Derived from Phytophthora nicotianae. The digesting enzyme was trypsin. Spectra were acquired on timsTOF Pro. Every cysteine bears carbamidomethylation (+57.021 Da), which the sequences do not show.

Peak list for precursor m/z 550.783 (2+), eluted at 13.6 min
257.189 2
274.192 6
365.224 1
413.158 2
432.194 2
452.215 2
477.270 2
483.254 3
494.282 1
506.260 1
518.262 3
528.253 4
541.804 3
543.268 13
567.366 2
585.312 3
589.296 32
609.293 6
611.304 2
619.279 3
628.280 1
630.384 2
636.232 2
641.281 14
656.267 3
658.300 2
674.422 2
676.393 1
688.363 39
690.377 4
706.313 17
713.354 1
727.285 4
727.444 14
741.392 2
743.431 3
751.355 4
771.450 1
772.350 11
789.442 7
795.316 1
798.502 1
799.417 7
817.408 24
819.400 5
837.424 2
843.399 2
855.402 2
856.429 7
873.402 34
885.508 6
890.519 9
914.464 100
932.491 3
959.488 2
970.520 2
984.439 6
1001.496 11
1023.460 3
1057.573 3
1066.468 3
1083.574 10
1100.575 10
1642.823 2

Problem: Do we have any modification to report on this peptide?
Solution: Yes, namely deamidation on N8.

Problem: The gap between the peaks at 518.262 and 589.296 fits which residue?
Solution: The peaks are 71.034 apart, matching alanine (A) with residue mass 71.037.

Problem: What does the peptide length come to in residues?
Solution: A total of 10 residues.

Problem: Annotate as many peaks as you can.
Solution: 274.192 [y2], 518.262 [y4], 589.296 [y5], 641.281 [int PEVAEN[Deamidated]], 688.363 [y6], 817.408 [y7], 914.464 [y8], 1001.496 [y9]

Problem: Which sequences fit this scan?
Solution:
* VSPEVAEN[Deamidated]VR (almost certain, 98%)

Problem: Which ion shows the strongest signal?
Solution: The identity of the m/z 914.464 peak is y8: the last 8 residues (PEVAENVR), charge 1+.

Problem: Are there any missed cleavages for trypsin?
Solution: There are none.

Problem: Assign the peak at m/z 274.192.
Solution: The ion at m/z 274.192 is y2, corresponding to the last 2 residues (VR), charge 1+.

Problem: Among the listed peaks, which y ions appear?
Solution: y2, y4, y5, y6, y7, y8 and y9.